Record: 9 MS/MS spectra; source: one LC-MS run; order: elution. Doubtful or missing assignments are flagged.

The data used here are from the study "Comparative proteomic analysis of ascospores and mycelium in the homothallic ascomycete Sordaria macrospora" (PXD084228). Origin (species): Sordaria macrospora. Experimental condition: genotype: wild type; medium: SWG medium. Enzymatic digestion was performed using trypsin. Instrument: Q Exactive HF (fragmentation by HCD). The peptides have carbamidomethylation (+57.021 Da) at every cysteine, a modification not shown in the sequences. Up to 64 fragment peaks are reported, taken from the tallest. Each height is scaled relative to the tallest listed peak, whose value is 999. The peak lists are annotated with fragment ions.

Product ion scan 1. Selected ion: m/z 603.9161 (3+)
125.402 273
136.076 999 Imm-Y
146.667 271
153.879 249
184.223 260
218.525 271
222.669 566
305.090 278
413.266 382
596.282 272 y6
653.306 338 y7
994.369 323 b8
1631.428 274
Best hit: YGRDDEEEYGGGGYSR (tentative, 60%) / something unlisted (tentative, 40%)

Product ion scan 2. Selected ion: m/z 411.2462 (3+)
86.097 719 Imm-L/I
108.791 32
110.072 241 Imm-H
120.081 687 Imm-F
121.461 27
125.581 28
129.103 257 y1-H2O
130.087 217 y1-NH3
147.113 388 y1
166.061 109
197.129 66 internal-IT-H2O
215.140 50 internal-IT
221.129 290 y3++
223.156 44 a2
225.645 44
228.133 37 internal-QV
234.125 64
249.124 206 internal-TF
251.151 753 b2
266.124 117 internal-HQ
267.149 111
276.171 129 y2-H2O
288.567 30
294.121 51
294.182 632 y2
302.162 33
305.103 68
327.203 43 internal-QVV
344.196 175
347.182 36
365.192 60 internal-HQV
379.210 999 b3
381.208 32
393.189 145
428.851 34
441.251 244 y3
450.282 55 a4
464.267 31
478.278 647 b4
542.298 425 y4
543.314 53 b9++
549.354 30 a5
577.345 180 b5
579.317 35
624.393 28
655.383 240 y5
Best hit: IHQVVITFFK (firm, 99%)
PTMs: none
Calculated mass: 1230.7125 Da
Intensity explained: 88%
Organism: Sordaria macrospora
Residues the ladder does not order: I1-H2

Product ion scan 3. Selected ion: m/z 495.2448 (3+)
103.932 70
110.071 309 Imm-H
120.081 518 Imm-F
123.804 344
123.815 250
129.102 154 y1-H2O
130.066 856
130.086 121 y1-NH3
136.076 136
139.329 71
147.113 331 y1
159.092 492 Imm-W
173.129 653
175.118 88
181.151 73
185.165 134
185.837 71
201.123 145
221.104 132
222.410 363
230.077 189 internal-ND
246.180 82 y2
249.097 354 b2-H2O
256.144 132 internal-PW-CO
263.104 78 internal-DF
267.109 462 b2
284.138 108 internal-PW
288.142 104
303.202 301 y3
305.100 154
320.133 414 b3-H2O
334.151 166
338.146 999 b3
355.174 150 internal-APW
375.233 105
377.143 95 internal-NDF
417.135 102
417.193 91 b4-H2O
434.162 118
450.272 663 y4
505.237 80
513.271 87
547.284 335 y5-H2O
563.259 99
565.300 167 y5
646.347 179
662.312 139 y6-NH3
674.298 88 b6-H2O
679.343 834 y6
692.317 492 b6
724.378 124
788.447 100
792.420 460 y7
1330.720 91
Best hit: EHAPWALNDFGVK (good, 90%)
PTMs: none
Calculated mass: 1482.7256 Da
Intensity explained: 64%
Organism: Sordaria macrospora
Residues the ladder does not order: E1-H2, P4-A6

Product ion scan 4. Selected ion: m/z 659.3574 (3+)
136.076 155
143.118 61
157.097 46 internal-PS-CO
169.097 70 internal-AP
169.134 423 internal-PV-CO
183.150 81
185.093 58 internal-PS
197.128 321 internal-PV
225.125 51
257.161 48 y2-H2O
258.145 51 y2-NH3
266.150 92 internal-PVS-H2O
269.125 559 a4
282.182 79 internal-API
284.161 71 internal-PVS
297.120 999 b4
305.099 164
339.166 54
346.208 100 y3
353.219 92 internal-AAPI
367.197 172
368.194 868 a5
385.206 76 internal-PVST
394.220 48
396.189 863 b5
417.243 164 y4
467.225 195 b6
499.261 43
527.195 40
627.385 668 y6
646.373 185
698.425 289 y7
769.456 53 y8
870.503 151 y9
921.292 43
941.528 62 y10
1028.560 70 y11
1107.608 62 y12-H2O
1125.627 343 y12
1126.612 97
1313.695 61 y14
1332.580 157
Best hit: (pyro)-QGGAVAPVSTPSATAAPIAAQK (firm, 99%)
PTMs: cyclisation to pyroglutamate on the N-terminus
Calculated mass: 1975.0375 Da
Intensity explained: 84%
Organism: Sordaria macrospora
Residues the ladder does not order: Q1-A4, P7-V8, S9-T10, P17-I18, A20-K22

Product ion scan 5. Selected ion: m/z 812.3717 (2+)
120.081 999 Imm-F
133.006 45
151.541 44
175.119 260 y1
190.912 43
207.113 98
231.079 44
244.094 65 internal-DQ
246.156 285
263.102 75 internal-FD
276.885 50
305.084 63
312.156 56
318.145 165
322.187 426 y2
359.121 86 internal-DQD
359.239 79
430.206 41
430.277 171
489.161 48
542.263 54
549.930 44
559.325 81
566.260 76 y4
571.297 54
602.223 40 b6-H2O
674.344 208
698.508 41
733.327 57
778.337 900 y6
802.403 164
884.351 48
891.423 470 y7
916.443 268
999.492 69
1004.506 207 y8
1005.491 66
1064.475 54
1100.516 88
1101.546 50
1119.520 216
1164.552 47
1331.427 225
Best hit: GGFDQDILPDEDFR (firm, 99%)
PTMs: none
Calculated mass: 1622.7213 Da
Intensity explained: 54%
Organism: Sordaria macrospora
Residues the ladder does not order: G1-D6, P9-D10, E11-D12

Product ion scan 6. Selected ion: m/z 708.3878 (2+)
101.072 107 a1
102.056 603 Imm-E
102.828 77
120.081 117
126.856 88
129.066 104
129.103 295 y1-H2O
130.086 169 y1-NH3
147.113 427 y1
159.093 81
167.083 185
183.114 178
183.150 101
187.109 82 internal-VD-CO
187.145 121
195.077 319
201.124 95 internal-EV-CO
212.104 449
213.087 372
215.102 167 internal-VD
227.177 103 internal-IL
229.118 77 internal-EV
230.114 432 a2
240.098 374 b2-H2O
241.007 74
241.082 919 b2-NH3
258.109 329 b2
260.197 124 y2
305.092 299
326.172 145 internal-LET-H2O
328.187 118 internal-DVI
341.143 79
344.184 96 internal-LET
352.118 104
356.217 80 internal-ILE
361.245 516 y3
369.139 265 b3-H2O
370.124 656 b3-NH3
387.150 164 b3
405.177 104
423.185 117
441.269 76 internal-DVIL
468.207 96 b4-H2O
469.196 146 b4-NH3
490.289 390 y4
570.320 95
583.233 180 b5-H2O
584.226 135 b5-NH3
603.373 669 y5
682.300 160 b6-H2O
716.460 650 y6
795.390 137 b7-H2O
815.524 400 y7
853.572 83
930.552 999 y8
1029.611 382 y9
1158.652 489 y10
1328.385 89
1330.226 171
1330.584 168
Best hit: QEEVDVILETLK (firm, 99%)
PTMs: none
Calculated mass: 1414.7555 Da
Intensity explained: 76%
Organism: Sordaria macrospora
Residues the ladder does not order: Q1-E2

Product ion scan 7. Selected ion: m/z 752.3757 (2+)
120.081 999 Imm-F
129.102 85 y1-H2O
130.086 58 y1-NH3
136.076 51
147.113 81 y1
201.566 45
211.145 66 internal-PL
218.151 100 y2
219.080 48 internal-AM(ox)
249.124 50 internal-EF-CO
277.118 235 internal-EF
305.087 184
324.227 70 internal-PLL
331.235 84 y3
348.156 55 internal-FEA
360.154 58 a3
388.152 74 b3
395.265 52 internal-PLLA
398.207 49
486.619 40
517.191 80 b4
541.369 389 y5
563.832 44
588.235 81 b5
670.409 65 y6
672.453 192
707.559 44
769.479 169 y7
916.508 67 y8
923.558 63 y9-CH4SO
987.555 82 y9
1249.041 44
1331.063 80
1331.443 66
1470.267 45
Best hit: (pyro)-QEFEAM(ox)VEPLLAK (firm, 99%)
PTMs: cyclisation to pyroglutamate on the N-terminus and oxidation on M6
Calculated mass: 1502.7327 Da
Intensity explained: 78%
Organism: Sordaria macrospora
Residues the ladder does not order: Q1-F3, P9-L10

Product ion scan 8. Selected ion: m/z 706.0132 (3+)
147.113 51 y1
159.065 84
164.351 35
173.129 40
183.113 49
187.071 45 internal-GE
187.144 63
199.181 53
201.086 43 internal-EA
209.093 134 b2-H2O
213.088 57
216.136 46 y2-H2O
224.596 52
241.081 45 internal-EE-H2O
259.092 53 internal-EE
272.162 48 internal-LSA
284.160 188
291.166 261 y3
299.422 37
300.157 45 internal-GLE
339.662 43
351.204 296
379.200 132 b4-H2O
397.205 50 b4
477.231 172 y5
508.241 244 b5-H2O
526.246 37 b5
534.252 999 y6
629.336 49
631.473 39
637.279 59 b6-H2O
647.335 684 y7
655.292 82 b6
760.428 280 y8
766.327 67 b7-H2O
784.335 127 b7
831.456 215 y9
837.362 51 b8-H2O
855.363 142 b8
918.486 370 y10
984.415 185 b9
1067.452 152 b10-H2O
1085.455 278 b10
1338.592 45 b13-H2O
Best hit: EPGLEEEAETLSALLGGEGSK (firm, 99%)
PTMs: none
Calculated mass: 2115.0219 Da
Intensity explained: 83%
Organism: Sordaria macrospora
Residues the ladder does not order: E1-L4, G17-E18, G19-S20

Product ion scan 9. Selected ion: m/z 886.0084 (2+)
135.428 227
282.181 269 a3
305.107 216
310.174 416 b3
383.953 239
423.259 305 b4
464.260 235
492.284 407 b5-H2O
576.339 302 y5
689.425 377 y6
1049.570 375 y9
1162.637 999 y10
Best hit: (pyro)-QVVLSVLCSLLNTTLK (good, 90%)
PTMs: cyclisation to pyroglutamate on the N-terminus
Calculated mass: 1769.9961 Da
Intensity explained: 79%
Organism: Sordaria macrospora
Residues the ladder does not order: Q1-V3, S5-V6, C8-L10, N12-K16